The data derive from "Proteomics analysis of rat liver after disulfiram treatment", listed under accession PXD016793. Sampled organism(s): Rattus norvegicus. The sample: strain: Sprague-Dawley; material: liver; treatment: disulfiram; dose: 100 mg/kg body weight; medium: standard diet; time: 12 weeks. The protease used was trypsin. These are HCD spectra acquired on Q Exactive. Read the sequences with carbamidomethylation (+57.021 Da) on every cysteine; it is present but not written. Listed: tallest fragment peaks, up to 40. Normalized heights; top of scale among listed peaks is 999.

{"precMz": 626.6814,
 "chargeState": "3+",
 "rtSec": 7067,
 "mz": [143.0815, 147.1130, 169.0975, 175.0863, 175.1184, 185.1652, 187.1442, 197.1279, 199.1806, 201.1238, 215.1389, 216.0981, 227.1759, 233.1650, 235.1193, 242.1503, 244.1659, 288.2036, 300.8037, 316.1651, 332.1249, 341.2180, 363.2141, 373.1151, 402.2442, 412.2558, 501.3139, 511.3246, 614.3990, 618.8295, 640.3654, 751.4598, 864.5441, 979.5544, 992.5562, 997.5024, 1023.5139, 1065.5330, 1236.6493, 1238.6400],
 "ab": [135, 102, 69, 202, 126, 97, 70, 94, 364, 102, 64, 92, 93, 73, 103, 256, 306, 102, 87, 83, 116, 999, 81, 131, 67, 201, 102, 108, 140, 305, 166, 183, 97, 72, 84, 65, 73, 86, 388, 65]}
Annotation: y1+ (175.1184) | y2+ (288.2036) | y3+ (402.2442) | y4+ (501.3139) | y5+ (614.3990) | y6+ (751.4598) | y7+ (864.5441) | y8+ (979.5544) | y10+ (1236.6493) | y10++ (618.8295) | b2+ (227.1759) | a2+ (199.1806) | internal PCD (373.1151)
Interpretation: LLQSSLPCDIHLVNLR
Est. probability: 0.99
PTMs: only the fixed ones
Calculated mass: 1877.0193 Da
Matched intensity: 35%
Protein: Alpha-mannosidase 2 (Man2a1, P28494)
Species: Rattus norvegicus
Measured neutral mass: 1877.022 Da
Residues the ladder does not order: Q3-L6, P7-C8